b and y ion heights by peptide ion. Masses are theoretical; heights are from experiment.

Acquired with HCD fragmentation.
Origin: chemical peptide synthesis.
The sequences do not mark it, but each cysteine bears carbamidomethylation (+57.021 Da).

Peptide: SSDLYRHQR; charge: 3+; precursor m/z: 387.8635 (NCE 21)
175.071	12	b2
175.119	3	y1
290.098	3	b3
298.672	2	y4(2+)
303.178	1	y2
380.204	13	y5(2+)
436.746	26	y6(2+)
440.236	2	y3
494.260	100	y7(2+)
537.776	63	y8(2+)

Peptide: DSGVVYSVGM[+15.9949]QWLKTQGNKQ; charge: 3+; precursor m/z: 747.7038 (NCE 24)
147.076	6	y1
203.066	4	b2
260.088	17	b3
275.171	1	y2
359.156	40	b4
402.222	1	y7(2+)
446.236	2	y4
458.225	18	b5
458.764	1	y8(2+)
551.804	1	y9(2+)
574.294	1	y5
615.833	1	y10(2+)
621.288	5	b6
675.342	2	y6
689.351	2	y11(2+)
708.320	2	b7
717.862	20	y12(2+)
767.396	14	y13(2+)
803.437	2	y7
810.912	44	y14(2+)
892.443	96	y15(2+)
916.521	1	y8
941.978	100	y16(2+)
991.512	4	y17(2+)
1020.023	12	y18(2+)
1048.017	2	b19(2+)
1434.716	1	y12
1438.667	1	b13

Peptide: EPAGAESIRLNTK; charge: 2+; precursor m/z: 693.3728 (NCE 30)
147.113	26	y1
227.103	8	b2
248.160	33	y2
298.140	2	b3
355.161	2	b4
362.203	18	y3
416.256	6	y7(2+)
426.198	10	b5
475.287	12	y4
480.777	9	y8(2+)
516.296	15	y9(2+)
544.807	38	y10(2+)
580.325	47	y11(2+)
628.852	100	y12(2+)
631.389	32	y5
744.473	18	y6
831.505	71	y7
960.547	83	y8
1024.542	6	b10
1031.584	31	y9
1088.606	57	y10
1138.585	7	b11
1159.643	47	y11
1239.633	9	b12

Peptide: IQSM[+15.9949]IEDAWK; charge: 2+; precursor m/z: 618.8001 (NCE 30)
147.113	22	y1
242.150	49	b2
329.182	6	b3
333.192	14	y2
404.229	17	y3
454.713	3	y7(2+)
476.217	3	b4
498.229	1	y8(2+)
519.256	14	y4
562.258	10	y9(2+)
648.299	21	y5
761.383	22	y6
908.418	11	y7
995.450	100	y8
1123.509	6	y9

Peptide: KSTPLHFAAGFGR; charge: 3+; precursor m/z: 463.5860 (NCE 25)
175.119	2	y1
216.134	3	b2
232.140	2	y2
317.182	2	b3
332.692	60	b6(2+)
363.190	10	y7(2+)
379.209	3	y3
406.227	36	b7(2+)
414.235	1	b4
431.720	29	y8(2+)
436.230	28	y4
441.745	30	b8(2+)
477.264	15	b9(2+)
488.262	6	y9(2+)
505.775	2	b10(2+)
507.267	58	y5
527.319	19	b5
536.788	57	y10(2+)
578.305	77	y6
579.309	21	b11(2+)
587.312	36	y11(2+)
630.828	100	y12(2+)
664.378	21	b6
725.373	52	y7
862.432	6	y8
975.516	2	y9
1072.569	2	y10

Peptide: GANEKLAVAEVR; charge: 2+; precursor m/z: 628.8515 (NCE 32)
129.066	5	b2
175.119	10	y1
243.109	14	b3
274.187	38	y2
372.151	17	b4
403.230	5	y3
443.279	11	y8(2+)
474.267	22	y4
500.246	5	b5
507.801	4	y9(2+)
564.822	17	y10(2+)
573.336	27	y5
600.341	5	y11(2+)
613.330	22	b6
644.373	85	y6
684.367	9	b7
757.457	100	y7
783.436	6	b8
854.473	2	b9
885.552	32	y8
983.516	5	b10
1014.594	10	y9
1082.584	1	b11
1128.637	2	y10

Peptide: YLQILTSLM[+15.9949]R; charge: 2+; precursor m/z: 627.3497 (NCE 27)
175.119	5	y1
277.155	40	b2
312.163	2	y5(2+)
322.154	6	y2
368.705	5	y6(2+)
405.213	85	b3
435.238	9	y3
489.276	17	y8(2+)
518.297	27	b4
522.270	36	y4
545.818	4	y9(2+)
623.318	86	y5
631.381	9	b5
732.429	2	b6
736.402	100	y6
819.461	1	b7
849.486	69	y7
977.545	48	y8
1079.581	1	b9
1090.629	3	y9

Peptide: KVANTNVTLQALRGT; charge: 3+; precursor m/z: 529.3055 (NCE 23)
120.066	3	y1
177.087	4	y2
228.171	1	b2
259.158	3	y5(2+)
299.208	2	b3
314.674	14	b6(2+)
323.188	16	y6(2+)
333.188	12	y3
364.208	13	b7(2+)
379.730	19	y7(2+)
413.251	2	b4
414.732	35	b8(2+)
430.253	10	y8(2+)
446.272	37	y4
471.274	8	b9(2+)
479.788	6	y9(2+)
514.298	3	b5
517.309	71	y5
535.304	12	b10(2+)
570.822	13	b11(2+)
627.364	3	b12(2+)
628.341	34	b6
645.368	100	y6
705.415	15	b13(2+)
727.410	30	b7
729.407	2	y14(2+)
733.926	4	b14(2+)
758.452	35	y7
828.457	33	b8
859.500	21	y8
941.541	12	b9
958.568	1	y9
1069.600	1	b10

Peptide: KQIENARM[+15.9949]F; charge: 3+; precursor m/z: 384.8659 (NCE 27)
166.086	56	y1
257.161	41	b2
313.122	11	y2
370.245	100	b3
420.738	21	b7(2+)
469.223	77	y3
494.256	19	b8(2+)
499.287	44	b4
540.260	48	y4
613.330	19	b5
654.303	48	y5

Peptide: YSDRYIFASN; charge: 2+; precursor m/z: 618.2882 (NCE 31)
133.061	100	y1
220.093	88	y2
251.103	3	b2
291.130	9	y3
343.151	1	b5(2+)
366.130	1	b3
399.693	3	b6(2+)
438.198	6	y4
473.227	2	b7(2+)
508.745	2	b8(2+)
522.231	16	b4
685.294	21	b5
798.378	67	b6
870.447	2	y7
945.446	77	b7
985.474	6	y8
1016.484	79	b8
1072.506	9	y9
1103.516	33	b9

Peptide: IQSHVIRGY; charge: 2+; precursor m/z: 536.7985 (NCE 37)
182.081	5	y1
239.103	1	y2
242.150	15	b2
329.182	3	b3
372.711	28	y6(2+)
395.204	14	y3
416.227	14	y7(2+)
417.751	1	b7(2+)
466.241	3	b4
480.257	4	y8(2+)
508.288	39	y4
565.309	3	b5
607.356	57	y5
744.415	32	y6
831.447	100	y7
959.506	18	y8

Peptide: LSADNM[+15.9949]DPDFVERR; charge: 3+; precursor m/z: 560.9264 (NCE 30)
166.114	1	y2(2+)
175.119	5	y1
201.123	15	b2
280.169	1	y4(2+)
331.220	6	y2
353.703	14	y5(2+)
387.187	1	b4
411.217	1	y6(2+)
459.743	100	y7(2+)
517.257	8	y8(2+)
590.774	7	y9(2+)
647.796	29	y10(2+)
705.309	23	y11(2+)
740.828	45	y12(2+)
784.344	75	y13(2+)
918.479	12	y7

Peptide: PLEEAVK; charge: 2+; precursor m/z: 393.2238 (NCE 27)
147.113	48	y1
211.144	35	b2
246.181	20	y2
317.218	18	y3
340.187	20	b3
344.697	1	y6(2+)
446.261	18	y4
469.229	16	b4
540.266	42	b5
575.304	96	y5
639.335	5	b6
688.388	100	y6

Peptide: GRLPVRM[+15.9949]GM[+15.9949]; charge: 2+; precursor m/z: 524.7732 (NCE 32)
166.053	100	y1
214.130	75	b2
223.075	25	y2
327.214	33	b3
340.222	42	b6(2+)
361.670	23	y6(2+)
370.110	16	y3
413.739	11	b7(2+)
442.250	24	b8(2+)
523.335	44	b5
679.436	8	b6
722.332	40	y6
835.416	35	y7
883.493	10	b8